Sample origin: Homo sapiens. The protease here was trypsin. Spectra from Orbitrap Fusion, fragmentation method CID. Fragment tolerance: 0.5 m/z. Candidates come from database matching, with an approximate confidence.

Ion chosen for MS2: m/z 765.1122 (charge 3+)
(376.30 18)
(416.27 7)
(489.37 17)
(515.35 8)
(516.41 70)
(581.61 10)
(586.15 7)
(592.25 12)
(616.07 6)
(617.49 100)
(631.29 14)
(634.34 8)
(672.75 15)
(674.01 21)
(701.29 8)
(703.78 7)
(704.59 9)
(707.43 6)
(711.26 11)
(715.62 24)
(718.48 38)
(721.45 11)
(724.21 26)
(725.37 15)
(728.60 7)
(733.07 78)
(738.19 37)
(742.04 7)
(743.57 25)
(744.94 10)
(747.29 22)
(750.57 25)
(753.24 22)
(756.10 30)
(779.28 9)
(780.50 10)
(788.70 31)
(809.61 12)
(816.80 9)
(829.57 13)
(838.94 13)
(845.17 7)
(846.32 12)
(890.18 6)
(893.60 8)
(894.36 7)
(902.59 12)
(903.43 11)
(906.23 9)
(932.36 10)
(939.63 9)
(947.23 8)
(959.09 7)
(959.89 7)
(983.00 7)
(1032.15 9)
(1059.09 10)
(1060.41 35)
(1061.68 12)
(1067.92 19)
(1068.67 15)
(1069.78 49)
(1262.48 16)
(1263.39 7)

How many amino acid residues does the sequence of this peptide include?
The peptide has 14 residues.

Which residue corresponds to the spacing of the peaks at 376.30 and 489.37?
Measured gap 113.07 versus residue mass 113.08: a match to leucine or isoleucine (L/I).

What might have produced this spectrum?
(+229.16)-VEK(+229.16)TDSDLTQTQLK(+229.16)
Certainty: 99%

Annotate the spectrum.
376.30 y1
489.37 y2
718.48 y4
983.00 y13(2+)
516.41 b5(2+)
674.01 b8(2+)
788.70 b10(2+)
838.94 b11(2+)
715.62 b9-18(2+)
617.49 y3 or b7(2+)